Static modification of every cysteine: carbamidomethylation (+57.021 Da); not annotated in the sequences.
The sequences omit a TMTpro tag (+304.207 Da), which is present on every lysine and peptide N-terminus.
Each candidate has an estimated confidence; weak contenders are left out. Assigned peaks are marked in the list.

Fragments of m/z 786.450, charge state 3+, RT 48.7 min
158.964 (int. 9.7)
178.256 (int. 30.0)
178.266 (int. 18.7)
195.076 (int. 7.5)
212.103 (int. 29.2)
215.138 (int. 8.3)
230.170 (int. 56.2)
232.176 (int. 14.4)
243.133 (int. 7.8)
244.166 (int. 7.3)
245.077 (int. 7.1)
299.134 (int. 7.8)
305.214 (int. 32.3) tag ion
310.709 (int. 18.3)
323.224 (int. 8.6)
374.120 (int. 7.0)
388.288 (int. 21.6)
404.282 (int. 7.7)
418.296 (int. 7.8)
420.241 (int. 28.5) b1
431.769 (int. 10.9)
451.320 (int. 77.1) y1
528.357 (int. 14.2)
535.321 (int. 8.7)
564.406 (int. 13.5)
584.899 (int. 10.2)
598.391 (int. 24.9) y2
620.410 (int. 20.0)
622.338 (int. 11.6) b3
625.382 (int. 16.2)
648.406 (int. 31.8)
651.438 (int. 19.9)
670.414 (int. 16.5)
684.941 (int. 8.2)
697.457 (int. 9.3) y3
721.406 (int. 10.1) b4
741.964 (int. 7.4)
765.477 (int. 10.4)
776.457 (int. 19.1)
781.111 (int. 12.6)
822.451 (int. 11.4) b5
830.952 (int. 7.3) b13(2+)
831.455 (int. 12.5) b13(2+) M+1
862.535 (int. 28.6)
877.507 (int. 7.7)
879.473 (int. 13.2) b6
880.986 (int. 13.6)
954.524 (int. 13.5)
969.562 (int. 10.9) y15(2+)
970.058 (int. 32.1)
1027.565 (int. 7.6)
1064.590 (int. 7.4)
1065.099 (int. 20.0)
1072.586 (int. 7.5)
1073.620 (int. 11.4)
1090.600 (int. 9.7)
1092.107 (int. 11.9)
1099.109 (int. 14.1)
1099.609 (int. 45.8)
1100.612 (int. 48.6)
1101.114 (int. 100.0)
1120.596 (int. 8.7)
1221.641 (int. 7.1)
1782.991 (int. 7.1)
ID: DTTVTGLGR(+14.02)GQQQVFK
Estimated probability: 0.80
Alternatives: -
Neutral mass: 2356.328 Da

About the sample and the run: Sample species: Mus musculus. Protein digestion was performed with trypsin. Note that the data were acquired on Orbitrap Fusion Lumos with HCD fragmentation.